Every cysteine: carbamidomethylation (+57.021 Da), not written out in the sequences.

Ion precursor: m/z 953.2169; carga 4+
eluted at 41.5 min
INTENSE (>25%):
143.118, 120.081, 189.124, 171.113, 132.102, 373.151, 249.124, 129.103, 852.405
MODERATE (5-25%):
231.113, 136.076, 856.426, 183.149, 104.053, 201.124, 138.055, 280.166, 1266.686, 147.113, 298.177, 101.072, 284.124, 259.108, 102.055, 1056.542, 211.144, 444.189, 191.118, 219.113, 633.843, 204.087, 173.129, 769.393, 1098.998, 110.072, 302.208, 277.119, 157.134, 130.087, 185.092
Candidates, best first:
#1 FATTFYQHLADSKNDN(deam)DNIFLSPLSISTAFAMTK [15%]
#2 FATTFYQHLADSKN(deam)DNDNIFLSPLSISTAFAMTK [15%]
#3 FATTFYQHLADSKNDNDN(deam)IFLSPLSISTAFAMTK [15%]
#4 FATTFYQ(deam)HLADSKNDNDNIFLSPLSISTAFAMTK [10%]
#5 other [45%]
Labelled peaks, assuming the first: {"imm. F": 120.08, "y1-18": 129.10, "imm. Y": 136.08, "y8": 856.43, "imm. M": 104.05, "int LSP-18": 280.17, "y12": 1266.69, "y1": 147.11, "int LSP": 298.18, "imm. Q": 101.07, "y10": 1056.54, "a2": 191.12, "b2": 219.11, "y12(2+)": 633.84, "y7": 769.39, "b19(2+)": 1099.00, "imm. H": 110.07, "y1-17": 130.09}

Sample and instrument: Sample organism: Homo sapiens. Plasma diluted, SDC reduction/alkylation, trypsin/LysC digestion, StageTip cleanup on automated platform; EASY-nLC 1000, 40 cm C18 column, 45 min gradient, Q Exactive HF, positive mode, top15 DDA. Conditions of this sample: material: blood plasma; clinical group: obesity; extract: undepleted plasma digest. Protease: trypsin. The fragmentation method was HCD.